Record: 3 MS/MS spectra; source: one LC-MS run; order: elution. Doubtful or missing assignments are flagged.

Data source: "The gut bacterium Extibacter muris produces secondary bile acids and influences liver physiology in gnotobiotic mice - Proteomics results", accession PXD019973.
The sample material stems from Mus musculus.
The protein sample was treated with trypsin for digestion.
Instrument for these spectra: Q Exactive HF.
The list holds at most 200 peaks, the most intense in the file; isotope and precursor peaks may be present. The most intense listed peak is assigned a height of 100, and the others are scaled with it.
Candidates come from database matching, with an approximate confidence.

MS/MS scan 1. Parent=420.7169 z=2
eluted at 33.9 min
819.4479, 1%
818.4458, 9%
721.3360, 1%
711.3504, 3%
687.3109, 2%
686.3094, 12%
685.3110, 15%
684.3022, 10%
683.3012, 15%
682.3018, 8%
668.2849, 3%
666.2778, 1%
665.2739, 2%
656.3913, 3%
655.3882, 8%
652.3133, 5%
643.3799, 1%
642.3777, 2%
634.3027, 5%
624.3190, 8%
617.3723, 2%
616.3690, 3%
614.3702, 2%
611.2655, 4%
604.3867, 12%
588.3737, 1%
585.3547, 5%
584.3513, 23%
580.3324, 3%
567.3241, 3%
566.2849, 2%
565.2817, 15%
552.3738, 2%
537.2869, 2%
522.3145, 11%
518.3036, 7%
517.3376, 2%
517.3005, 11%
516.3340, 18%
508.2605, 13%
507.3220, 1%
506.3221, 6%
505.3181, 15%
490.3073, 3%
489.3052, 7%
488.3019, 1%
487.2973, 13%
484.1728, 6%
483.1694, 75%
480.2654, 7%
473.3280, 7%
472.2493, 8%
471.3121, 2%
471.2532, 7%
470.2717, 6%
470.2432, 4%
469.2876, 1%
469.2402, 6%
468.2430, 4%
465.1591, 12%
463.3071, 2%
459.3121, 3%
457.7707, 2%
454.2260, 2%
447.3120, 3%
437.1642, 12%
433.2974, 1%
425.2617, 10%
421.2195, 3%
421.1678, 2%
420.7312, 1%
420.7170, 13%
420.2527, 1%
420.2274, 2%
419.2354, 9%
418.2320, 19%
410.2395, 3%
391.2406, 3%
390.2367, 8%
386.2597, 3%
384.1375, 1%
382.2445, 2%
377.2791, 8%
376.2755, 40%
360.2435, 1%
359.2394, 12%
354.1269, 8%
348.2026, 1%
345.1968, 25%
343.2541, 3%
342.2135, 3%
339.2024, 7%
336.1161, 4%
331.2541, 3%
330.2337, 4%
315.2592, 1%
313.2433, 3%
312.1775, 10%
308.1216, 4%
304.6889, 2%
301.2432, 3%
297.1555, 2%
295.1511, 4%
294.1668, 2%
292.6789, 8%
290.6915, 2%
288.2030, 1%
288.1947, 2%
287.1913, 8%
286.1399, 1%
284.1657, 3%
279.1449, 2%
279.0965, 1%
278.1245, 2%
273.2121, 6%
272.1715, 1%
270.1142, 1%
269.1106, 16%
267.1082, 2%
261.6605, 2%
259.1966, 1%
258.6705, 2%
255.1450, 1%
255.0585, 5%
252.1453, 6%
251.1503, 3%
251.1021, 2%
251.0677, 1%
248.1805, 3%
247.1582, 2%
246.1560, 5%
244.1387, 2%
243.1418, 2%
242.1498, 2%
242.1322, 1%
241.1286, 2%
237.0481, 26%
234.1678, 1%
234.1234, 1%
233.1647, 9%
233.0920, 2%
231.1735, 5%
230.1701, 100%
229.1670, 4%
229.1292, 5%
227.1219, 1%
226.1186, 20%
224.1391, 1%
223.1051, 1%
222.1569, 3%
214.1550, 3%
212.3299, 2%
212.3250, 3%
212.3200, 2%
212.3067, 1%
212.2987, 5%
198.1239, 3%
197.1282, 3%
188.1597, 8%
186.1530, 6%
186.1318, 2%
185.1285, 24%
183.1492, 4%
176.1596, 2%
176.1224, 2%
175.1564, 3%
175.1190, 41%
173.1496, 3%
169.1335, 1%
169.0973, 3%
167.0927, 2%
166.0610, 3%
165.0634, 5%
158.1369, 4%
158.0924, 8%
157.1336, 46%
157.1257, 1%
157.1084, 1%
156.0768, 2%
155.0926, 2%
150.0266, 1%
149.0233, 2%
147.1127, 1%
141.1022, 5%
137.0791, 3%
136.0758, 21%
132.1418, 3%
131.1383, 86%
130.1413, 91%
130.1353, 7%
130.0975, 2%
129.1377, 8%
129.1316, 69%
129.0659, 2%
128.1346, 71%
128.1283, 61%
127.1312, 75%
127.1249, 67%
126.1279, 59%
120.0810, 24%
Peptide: unassigned
Precursor neutral mass: 839.419 Da

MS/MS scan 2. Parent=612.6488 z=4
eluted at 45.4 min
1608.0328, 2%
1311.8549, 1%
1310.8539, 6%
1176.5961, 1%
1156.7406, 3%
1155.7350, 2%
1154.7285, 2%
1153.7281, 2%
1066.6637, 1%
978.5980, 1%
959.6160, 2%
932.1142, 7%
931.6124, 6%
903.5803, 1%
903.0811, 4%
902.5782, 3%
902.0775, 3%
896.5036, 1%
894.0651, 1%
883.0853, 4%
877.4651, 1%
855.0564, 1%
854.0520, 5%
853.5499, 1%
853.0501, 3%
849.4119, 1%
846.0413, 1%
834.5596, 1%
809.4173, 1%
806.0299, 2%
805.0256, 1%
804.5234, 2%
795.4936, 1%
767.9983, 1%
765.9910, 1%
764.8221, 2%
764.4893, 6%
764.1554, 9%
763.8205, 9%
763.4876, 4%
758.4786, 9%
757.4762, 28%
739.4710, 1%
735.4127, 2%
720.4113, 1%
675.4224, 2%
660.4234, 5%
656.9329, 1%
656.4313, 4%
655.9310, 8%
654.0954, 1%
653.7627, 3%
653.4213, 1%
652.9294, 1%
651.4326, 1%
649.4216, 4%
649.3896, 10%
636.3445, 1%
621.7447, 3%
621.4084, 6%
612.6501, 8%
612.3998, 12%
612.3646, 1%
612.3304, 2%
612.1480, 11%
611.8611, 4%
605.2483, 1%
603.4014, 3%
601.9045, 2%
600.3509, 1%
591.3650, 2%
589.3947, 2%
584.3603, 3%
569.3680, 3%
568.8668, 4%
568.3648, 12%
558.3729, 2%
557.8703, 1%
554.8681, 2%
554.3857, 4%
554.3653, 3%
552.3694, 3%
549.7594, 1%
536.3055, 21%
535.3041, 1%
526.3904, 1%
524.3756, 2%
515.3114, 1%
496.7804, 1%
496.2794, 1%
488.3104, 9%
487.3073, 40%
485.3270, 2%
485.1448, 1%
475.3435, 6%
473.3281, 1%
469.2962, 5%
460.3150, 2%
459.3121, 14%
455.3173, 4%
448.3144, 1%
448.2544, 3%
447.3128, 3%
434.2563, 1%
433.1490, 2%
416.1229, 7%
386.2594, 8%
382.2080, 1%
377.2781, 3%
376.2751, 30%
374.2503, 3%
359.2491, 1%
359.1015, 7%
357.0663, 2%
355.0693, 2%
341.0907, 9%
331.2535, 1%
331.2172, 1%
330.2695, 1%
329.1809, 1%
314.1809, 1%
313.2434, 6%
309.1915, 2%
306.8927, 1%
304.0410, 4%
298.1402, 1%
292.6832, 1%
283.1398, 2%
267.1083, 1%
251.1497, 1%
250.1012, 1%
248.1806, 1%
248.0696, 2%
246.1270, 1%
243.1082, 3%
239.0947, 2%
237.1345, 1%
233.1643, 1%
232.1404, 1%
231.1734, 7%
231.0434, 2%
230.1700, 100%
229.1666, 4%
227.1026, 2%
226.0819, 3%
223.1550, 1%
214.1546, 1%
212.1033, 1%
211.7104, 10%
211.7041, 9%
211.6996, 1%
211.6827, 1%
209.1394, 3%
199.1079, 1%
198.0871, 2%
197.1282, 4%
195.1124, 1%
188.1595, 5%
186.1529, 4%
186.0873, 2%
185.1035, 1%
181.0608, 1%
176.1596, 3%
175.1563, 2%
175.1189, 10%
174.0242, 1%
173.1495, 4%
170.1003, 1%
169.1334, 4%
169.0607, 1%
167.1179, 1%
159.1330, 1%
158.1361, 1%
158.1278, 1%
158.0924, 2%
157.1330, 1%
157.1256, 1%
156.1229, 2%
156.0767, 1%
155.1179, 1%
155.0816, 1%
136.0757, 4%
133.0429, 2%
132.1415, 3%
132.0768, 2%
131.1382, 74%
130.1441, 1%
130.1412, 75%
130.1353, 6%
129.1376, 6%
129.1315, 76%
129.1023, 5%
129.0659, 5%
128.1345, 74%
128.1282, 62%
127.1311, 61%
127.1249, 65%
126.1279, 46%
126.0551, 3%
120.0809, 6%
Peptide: no peptide assigned
Precursor neutral mass: 2446.566 Da

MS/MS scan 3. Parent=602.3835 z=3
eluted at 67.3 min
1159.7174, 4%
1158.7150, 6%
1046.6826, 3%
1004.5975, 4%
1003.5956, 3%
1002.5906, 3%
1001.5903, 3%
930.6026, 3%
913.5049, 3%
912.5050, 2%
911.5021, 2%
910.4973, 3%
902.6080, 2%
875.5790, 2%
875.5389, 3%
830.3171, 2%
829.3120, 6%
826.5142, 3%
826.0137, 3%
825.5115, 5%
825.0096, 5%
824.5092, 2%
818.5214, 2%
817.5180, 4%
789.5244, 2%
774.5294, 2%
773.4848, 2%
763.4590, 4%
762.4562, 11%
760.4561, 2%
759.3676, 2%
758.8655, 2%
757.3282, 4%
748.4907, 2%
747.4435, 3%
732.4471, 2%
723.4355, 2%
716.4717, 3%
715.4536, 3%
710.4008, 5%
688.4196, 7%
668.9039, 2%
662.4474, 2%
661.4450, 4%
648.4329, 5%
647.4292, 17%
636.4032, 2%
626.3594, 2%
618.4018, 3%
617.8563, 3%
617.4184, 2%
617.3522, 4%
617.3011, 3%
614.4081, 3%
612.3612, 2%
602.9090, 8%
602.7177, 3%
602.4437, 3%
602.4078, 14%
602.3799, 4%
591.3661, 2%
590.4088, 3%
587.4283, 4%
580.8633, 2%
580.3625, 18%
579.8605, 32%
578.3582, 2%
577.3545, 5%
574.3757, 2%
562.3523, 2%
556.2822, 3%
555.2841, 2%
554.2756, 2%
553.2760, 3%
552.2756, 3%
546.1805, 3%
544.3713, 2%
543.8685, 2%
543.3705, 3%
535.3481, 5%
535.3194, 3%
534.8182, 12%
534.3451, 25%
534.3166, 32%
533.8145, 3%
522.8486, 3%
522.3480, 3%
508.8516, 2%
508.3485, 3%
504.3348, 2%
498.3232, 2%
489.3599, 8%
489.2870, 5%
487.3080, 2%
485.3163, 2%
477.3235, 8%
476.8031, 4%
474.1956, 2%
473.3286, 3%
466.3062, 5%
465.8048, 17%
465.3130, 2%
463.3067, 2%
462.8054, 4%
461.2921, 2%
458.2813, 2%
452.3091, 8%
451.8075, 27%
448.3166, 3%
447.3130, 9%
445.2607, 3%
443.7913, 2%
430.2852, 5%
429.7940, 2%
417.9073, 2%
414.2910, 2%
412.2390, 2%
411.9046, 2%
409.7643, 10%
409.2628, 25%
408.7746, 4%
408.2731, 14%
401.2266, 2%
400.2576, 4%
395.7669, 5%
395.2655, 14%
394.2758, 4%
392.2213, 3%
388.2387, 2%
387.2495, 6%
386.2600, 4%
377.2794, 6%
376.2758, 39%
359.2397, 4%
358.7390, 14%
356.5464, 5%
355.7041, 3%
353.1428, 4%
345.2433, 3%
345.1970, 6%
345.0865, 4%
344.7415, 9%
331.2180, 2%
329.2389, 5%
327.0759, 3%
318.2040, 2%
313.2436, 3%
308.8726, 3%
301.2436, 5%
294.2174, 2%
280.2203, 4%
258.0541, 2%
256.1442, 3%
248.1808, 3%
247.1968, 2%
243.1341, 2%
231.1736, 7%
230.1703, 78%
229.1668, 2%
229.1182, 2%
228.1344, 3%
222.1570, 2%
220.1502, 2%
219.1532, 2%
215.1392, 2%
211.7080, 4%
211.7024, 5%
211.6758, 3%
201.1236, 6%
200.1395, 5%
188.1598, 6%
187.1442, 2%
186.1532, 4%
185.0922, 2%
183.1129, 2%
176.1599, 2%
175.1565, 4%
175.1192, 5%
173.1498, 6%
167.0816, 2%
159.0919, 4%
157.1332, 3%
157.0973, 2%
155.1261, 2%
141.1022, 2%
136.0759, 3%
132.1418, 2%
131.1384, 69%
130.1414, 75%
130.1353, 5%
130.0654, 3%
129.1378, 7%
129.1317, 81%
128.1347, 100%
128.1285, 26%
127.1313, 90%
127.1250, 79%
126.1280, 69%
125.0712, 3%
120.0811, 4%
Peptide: (tmt)-M(ox)ILLVVLMLSAK(tmt)
Assignment confidence: speculative, 35%
Other contenders: (tmt)-MILLVVLM(ox)LSAK(tmt) - speculative, 5%; anything else - tentative, 60%
Precursor neutral mass: 1804.129 Da
Matched peaks for the leading candidate: 376.2758 y1, 447.3130 y2, 534.3451 y3, 647.4292 y4, 1158.7150 b8, 430.2852 y2-NH3, 760.4561 y5-H2O, 230.1703 intact tag, 126.1280 reporter ion, 127.1250 reporter ion, 127.1313 reporter ion, 128.1285 reporter ion, 128.1347 reporter ion, 129.1317 reporter ion, 129.1378 reporter ion, 130.1353 reporter ion, 130.1414 reporter ion, 131.1384 reporter ion, 132.1418 reporter ion isotope, 231.1736 intact tag isotope, 377.2794 y1 isotope, 448.3166 y2 isotope, 535.3481 y3 isotope, 648.4329 y4 isotope, 1159.7174 b8 isotope
Probably mixed in: (tmt)-VTLATLK(tmt) (2+), giving 489.3599 y2, 543.3705 b3, 590.4088 y3, 614.4081 b4, 661.4450 y4, 715.4536 b5, 774.5294 y5, 875.5790 y6